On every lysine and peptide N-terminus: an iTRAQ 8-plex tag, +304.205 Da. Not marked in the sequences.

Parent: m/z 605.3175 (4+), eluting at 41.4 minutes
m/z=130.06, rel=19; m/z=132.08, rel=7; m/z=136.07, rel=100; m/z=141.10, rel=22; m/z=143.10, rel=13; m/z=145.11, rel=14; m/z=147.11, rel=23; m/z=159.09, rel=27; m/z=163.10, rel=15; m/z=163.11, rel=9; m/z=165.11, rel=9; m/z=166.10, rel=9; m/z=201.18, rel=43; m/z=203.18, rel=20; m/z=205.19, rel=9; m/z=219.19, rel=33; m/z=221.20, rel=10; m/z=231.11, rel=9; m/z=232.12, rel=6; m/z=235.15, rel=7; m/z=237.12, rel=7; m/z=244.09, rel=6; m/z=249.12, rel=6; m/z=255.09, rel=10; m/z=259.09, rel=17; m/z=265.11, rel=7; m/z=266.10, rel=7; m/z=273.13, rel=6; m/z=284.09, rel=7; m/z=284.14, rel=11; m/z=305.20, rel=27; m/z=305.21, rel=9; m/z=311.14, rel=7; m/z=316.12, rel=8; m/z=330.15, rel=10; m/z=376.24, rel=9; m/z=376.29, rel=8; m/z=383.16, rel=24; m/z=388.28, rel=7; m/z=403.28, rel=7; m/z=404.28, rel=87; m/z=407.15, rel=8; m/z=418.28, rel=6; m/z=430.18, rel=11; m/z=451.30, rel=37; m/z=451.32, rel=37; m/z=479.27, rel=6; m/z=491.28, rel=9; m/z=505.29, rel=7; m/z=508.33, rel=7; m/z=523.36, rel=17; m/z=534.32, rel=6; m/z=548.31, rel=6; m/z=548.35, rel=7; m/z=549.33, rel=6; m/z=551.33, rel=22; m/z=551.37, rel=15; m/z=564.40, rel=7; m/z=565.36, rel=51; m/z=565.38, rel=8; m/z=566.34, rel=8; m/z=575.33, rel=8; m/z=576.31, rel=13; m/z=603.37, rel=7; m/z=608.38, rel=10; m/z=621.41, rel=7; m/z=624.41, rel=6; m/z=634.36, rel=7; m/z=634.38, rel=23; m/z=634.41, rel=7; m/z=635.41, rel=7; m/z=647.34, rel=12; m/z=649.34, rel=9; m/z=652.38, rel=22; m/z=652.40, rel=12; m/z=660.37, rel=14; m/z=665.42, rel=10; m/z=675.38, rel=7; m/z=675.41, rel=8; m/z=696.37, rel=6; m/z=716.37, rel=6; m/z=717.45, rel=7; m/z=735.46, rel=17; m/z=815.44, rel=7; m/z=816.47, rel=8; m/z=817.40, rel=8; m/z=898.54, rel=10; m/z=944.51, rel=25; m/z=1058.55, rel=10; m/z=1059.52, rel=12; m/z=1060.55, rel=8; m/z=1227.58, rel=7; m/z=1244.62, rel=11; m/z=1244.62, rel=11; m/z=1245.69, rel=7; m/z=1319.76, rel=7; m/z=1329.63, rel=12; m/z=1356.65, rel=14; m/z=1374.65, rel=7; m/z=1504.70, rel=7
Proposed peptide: VFTYENWEFYAVNK (prob. 99%)
Mods: only the fixed ones | Chemical formula: C102[13C]14H164N24[15N]2O30 | Bond coverage: 9 of 13 | Organism: Thermococcus eurythermalis | Residues whose order the peaks leave open: F2-T3, Y4-E5, E8-F9, A11-V12
Fragment assignments:
m/z 136.07: immonium Y
m/z 404.28: b(1)+
m/z 565.36: y(2)+
m/z 451.32: y(1)+
m/z 944.51: b(5)+
m/z 634.38: b(3)-H2O+
m/z 523.36: a(2)+
m/z 735.46: y(4)+
m/z 1356.65: b(8)-NH3+
m/z 652.40: b(3)+
m/z 1244.62: b(7)+
m/z 1058.55: b(6)+
m/z 898.54: y(5)+
m/z 376.29: a(1)+
m/z 407.15: internal YEN
m/z 717.45: y(4)-H2O+
m/z 1227.58: b(7)-NH3+
m/z 624.41: a(3)+

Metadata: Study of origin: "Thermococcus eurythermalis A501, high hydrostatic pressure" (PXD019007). The origin of the sample is Thermococcus eurythermalis. Protease: trypsin. Spectra were acquired on TripleTOF 5600.